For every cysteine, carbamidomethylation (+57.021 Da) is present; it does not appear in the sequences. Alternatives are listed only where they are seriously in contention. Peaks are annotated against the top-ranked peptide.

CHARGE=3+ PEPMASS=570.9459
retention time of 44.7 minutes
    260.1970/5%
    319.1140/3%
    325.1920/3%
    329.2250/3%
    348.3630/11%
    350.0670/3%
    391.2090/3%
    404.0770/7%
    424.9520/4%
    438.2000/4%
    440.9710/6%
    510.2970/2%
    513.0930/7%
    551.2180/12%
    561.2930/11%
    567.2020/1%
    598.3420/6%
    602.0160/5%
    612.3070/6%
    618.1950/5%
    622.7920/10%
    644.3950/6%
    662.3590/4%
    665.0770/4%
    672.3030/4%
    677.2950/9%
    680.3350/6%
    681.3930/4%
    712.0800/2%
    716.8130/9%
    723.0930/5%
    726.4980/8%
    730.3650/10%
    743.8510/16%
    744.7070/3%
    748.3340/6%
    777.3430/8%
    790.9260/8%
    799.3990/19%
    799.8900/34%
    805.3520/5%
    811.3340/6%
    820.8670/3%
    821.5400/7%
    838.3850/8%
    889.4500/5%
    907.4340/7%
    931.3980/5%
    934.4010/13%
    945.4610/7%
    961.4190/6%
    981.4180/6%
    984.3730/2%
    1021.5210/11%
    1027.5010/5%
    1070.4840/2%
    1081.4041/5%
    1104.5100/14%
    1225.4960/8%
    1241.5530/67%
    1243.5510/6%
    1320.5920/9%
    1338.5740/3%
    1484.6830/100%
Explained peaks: y14 = 1484.6830 | y11 = 1241.5530 | y15^2 = 799.3990 | y10 = 1104.5100 | y8 = 934.4010 | y5 = 561.2930 | b10 = 1021.5210 | y7 = 805.3520 | y2 = 260.1970
Potential peptides: {"LISGVHGLEDEGEDIK": "90%"}
Molecular formula: C73H119N19O28 | Theoretical neutral mass: 1709.8472 Da | Precursor error: -18.3 ppm | Bond coverage: 9 of 15 | Measured neutral mass: 1709.816 Da | Order not shown by the fragments: S3-V5, G7-L8, G12-D14, I15-K16

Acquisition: Proteins were cut into peptides with trypsin. Mass spectrometer used: timsTOF Pro.